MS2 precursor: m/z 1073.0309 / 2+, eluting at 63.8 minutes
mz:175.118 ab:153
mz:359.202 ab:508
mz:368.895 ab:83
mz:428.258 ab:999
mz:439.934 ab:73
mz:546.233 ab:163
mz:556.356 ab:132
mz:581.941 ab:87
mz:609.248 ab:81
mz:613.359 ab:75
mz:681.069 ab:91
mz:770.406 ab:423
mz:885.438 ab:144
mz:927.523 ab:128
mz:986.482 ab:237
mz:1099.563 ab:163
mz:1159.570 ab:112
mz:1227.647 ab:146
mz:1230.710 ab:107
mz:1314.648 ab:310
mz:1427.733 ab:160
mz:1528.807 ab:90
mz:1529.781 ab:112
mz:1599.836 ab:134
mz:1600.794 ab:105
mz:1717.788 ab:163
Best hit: KAC[Carbamidomethyl]ADATLSQITN[Deamidated]NIDPVGR
Reliability: 95%
Other possibilities: n/a
PTMs: carbamidomethylation on C3 and deamidation on N13
Monoisotopic mass: 2144.0532 Da
Mass error: -2.8 ppm
Backbone bonds with an ion: 11 of 19
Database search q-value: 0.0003
Source protein: Guanine nucleotide-binding protein G(I)/G(S)/G(T) subunit beta-1 (GNB1, P62873)
Protein positions: 23-42
Species: Homo sapiens
Order not fixed by the main ion series: K1-D5, N14-D16, P17-G19
Annotation:
mz:175.118 ab:153 (y1)
mz:359.202 ab:508 (unknown)
mz:368.895 ab:83 (unknown)
mz:428.258 ab:999 (y4)
mz:439.934 ab:73 (unknown)
mz:546.233 ab:163 (b5)
mz:556.356 ab:132 (unknown)
mz:581.941 ab:87 (unknown)
mz:609.248 ab:81 (unknown)
mz:613.359 ab:75 (unknown)
mz:681.069 ab:91 (unknown)
mz:770.406 ab:423 (y7)
mz:885.438 ab:144 (y8)
mz:927.523 ab:128 (unknown)
mz:986.482 ab:237 (y9)
mz:1099.563 ab:163 (y10)
mz:1159.570 ab:112 (b11)
mz:1227.647 ab:146 (y11)
mz:1230.710 ab:107 (unknown)
mz:1314.648 ab:310 (y12)
mz:1427.733 ab:160 (y13)
mz:1528.807 ab:90 (y14)
mz:1529.781 ab:112 (unknown)
mz:1599.836 ab:134 (y15)
mz:1600.794 ab:105 (unknown)
mz:1717.788 ab:163 (b16)

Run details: Sample source (organism): Homo sapiens. Sample conditions: material: retinal pigment epithelium, organelle-enriched fraction; clinical group: early AMD (Minnesota Grading System stage 2). Digestion protease: trypsin. The spectra were recorded on Orbitrap Fusion Lumos.